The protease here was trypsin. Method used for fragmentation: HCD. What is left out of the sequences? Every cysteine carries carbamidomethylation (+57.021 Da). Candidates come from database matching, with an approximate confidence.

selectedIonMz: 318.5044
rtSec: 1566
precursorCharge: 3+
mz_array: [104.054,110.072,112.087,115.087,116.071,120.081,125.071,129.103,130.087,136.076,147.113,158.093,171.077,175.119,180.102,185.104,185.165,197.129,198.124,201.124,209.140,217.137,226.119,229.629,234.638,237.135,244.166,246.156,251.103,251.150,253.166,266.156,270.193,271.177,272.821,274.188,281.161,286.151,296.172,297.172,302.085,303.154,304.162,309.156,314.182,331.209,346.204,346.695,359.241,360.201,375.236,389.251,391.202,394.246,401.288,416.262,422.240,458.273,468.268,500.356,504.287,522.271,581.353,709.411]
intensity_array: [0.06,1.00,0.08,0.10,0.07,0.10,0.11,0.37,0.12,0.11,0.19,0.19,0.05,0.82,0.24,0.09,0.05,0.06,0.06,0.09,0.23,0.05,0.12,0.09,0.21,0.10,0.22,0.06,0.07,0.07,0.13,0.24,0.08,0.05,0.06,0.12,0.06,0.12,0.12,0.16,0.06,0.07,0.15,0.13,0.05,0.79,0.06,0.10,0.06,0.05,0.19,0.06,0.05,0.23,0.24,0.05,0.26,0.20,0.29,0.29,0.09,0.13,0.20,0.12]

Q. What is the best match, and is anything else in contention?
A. M[Oxidation]PQLHGVR - 0.99

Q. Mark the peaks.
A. 104.05 (immonium M); 110.07 (immonium H); 112.09 (immonium R-NH3); 158.09 (y1-NH3); 175.12 (y1); 234.64 (y4^2+); 274.19 (y2); 297.17 (precursor-CH4SO^3+); 309.16 (b3-CH4SO); 314.18 (y3-NH3); 331.21 (y3); 346.70 (y6-NH3^2+); 422.24 (b4-CH4SO); 468.27 (y4); 581.35 (y5); 709.41 (y6)

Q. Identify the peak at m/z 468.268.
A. m/z 468.268 = y4; the last 4 residues (HGVR), charge 1+.

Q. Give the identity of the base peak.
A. m/z 110.072 represents immonium H, namely the immonium ion of histidine.

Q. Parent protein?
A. ORM1-like protein 1 (ORMDL1, Q9P0S3, Homo sapiens), residues 139 to 146.